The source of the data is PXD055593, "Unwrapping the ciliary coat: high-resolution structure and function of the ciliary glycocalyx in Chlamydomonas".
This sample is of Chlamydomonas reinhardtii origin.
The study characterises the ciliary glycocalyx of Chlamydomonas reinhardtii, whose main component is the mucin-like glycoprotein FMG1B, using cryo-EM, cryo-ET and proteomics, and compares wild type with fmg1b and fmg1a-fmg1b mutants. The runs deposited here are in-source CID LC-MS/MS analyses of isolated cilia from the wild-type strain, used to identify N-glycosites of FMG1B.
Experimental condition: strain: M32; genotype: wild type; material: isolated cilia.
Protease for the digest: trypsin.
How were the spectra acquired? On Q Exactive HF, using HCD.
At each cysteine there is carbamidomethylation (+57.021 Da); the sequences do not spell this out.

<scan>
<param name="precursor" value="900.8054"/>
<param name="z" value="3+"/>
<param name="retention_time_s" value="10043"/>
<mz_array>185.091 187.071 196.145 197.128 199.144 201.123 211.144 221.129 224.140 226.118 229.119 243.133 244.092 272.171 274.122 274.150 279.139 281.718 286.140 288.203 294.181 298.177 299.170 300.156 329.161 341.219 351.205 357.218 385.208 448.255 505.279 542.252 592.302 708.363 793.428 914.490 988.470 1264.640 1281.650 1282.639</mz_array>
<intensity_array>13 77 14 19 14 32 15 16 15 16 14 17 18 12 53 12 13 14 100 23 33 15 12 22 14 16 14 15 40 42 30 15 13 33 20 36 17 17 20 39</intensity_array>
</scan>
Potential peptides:
  GEVVILNEFDPDRTPLEALSGPGFK (prob. 90%)
PTMs: none; Formula: C122H190N30O39; Precursor error: +5.1 ppm; Intensity explained: 38%; Backbone bonds with an ion: 8 of 24; Species: Chlamydomonas reinhardtii; Observed mass: 2699.394 Da
What each peak is:
ion	m/z
y2	294.181
y3	351.205
y4	448.255
y5	505.279
y6	592.302
b2	187.071
b3	286.140
b4	385.208
int. ILN	341.219